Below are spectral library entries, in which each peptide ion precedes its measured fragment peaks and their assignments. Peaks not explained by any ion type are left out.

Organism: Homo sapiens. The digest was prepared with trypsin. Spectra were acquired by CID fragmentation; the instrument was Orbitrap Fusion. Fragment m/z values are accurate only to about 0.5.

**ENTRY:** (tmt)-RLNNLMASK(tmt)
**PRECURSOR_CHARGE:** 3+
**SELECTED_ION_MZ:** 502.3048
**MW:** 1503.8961
Peak m/z, I(rel), Annotation
364.1, 366, b_4^2+
376.2, 280, y_1
389.6, 76, y_5^2+
420.9, 627, b_5^2+
463.3, 415, y_2
464.1, 71, y_2 M+1
482.3, 241, b_2-NH3
486.4, 764, b_6^2+
496.5, 999, parent-H2O^3+
521.7, 294, b_7^2+
534.3, 759, y_3
535.3, 165, y_3 M+1
565.3, 208, b_8^2+
665.5, 594, y_4
666.5, 242, y_4 M+1
727.5, 92, b_4
840.4, 100, b_5
1042.6, 77, b_7
Certainty: 0.95

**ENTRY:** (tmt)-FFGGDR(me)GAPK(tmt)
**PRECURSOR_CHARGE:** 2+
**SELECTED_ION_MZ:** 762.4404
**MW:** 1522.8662
Peak m/z, I(rel), Annotation
377.1, 284, b_1
386.2, 999, y_5^2+
473.3, 863, y_2
524.3, 171, b_2
574.4, 321, y_9^2+
581.3, 146, b_3
601.5, 627, y_4
771.5, 856, y_5
886.5, 216, y_6
923.5, 276, b_6
1000.5, 183, y_8
1051.6, 687, b_8
1052.7, 200, b_8 M+1
1147.7, 388, y_9
Certainty: 0.90